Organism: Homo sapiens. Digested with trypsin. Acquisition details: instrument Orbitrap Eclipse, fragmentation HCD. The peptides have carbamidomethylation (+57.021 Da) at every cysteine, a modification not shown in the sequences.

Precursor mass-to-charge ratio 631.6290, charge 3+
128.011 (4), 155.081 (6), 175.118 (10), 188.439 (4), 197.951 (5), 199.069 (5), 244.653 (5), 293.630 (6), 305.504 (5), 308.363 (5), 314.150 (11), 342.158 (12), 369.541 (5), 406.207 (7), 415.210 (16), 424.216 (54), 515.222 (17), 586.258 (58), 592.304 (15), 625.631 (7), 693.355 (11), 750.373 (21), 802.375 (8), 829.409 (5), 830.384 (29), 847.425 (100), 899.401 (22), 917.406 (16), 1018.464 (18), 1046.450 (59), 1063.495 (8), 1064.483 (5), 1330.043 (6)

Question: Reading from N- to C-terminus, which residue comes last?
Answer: R, arginine.

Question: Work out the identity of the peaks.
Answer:
y1 +R: 175.118
y5: 592.304
y6 +T: 693.355
y7 +G: 750.373
y8 +P: 847.425
y8^2: 424.216
y10 +SE: 1063.495
b5: 515.222
b6 +A: 586.258
b6^2: 293.630
b7^2 +P: 342.158
b8 +F: 830.384
b9 +S: 917.406
b10 +E: 1046.450
y8-H2O: 829.409
y8-H2O^2: 415.210
b9-H2O: 899.401
prec-H2O^3: 625.631
int PG: 155.081

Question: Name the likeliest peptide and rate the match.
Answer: RGEGDAPFSEPGTTSTQR (confidence 99%)

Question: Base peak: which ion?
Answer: The ion observed at m/z 847.425 is y8. It represents the last 8 residues (PGTTSTQR), charge 1+.

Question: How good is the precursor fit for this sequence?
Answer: Using the theoretical m/z of 631.6293, one obtains an error of -0.5 ppm.

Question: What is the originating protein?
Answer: Serine/arginine repetitive matrix protein 2 (SRRM2, Q9UQ35), residues 303 to 320.

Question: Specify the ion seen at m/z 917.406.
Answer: m/z 917.406 represents b9, namely the first 9 residues (RGEGDAPFS), charge 1+.